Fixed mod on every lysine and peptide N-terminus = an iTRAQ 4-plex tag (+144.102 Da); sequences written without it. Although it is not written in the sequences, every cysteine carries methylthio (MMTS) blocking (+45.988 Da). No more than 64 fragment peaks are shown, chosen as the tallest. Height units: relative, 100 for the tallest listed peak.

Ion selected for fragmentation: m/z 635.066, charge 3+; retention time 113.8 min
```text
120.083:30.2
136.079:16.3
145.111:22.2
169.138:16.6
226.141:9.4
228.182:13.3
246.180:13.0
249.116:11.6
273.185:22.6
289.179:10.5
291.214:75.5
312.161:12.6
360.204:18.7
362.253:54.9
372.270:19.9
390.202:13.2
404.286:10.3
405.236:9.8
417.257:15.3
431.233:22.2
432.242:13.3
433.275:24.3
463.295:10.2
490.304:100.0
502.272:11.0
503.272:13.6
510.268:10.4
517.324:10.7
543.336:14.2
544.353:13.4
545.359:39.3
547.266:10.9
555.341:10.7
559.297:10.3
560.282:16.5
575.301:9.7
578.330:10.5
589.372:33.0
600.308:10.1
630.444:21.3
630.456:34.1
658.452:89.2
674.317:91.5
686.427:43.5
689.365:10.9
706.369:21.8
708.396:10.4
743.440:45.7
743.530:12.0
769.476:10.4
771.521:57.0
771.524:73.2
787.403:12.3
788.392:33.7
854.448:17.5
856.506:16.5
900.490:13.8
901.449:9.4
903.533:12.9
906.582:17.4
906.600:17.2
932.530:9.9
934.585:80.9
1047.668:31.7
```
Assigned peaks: y4 490.304, b3 658.452, b5 934.585, y1 291.214, b4 771.524, y2 362.253, y7 743.440, y6 686.427, b2 545.359, a3 630.456, y5 589.372, b6 1047.668, b2^2 273.185, imm(Y) 136.079, a4 743.530
Candidates:
1. KQILYLLGPVGAAK | fairly high
Matched intensity: 47%
Bond coverage: 11 of 13
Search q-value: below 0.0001
Precursor neutral mass: 1902.176 Da
Residues whose order the peaks leave open: K1-Q2, G11-A12
Probably co-isolated: SGAAAGDILFFGADTAK [z=3] - b4 431.233, y3 463.295, b5 502.272, b7 674.317, b8 787.403

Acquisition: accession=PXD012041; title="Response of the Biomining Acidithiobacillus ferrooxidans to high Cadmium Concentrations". Organism: Acidithiobacillus ferrooxidans ATCC 53993. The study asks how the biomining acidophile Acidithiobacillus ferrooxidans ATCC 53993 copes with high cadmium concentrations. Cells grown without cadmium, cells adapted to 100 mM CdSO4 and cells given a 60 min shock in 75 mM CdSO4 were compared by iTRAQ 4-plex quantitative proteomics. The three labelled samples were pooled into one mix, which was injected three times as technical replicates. Protease for the digest: trypsin. The instrument in this experiment was TripleTOF 5600.